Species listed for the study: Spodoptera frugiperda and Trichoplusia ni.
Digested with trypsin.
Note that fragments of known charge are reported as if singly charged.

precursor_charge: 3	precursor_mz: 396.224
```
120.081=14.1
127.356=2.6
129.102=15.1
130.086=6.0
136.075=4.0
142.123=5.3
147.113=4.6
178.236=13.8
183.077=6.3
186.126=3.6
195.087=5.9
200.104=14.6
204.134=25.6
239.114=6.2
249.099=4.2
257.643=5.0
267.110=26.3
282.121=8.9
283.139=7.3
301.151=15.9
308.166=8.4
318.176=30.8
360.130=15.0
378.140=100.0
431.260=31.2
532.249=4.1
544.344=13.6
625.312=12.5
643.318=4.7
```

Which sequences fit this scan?
LGHSFTLLNGK
Chance of being right: 99%

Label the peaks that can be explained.
120.081 -> immonium F, 129.102 -> y1-H2O, 130.086 -> y1-NH3, 147.113 -> y1, 195.087 -> GH internal, 204.134 -> y2, 282.121 -> GHS internal, 301.151 -> y3-NH3, 318.176 -> y3, 431.260 -> y4, 544.344 -> y5, 625.312 -> b6-H2O, 643.318 -> b6